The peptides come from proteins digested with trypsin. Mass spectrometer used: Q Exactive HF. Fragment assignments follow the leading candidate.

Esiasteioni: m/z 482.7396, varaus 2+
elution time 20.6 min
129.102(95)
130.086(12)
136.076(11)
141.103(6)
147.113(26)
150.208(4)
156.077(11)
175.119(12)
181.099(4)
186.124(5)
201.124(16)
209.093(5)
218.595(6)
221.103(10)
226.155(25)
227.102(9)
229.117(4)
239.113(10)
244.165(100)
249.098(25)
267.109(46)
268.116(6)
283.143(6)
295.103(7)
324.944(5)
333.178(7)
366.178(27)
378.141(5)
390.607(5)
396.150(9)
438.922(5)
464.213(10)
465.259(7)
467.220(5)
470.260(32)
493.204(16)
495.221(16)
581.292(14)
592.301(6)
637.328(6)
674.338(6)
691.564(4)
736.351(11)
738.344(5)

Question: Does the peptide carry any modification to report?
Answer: Nope.

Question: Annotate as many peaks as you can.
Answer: y1 at 147.113 | y2 at 244.165 | y4 at 470.260 | y6 at 736.351 | b2 at 229.117 | b3 at 366.178 | b4 at 495.221 | y1-H2O at 129.102 | y1-NH3 at 130.086 | y2-H2O at 226.155 | y5-H2O at 581.292 | b4-H2O^2 at 239.113 | a2 at 201.124 | int. EP-H2O at 209.093 | int. EP at 227.102 | int. EH-H2O at 249.098 | int. EH at 267.109 | int. EHE-H2O at 378.141 | int. EHE at 396.150 | int. EHEP at 493.204

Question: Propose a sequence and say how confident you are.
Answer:
1. VEHEPEPK - 0.99

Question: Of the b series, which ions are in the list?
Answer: b2, b3 and b4.

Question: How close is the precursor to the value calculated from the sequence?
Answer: Since the calculated m/z is 482.7404, the error works out to -1.6 ppm.

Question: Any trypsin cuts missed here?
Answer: It has none.

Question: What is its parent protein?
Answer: Cytochrome b5 heme-binding domain-containing protein (An04g00560, A0AAJ8BNI1, Aspergillus niger), residues 39 to 46; it is shared, with other genes numbering 8.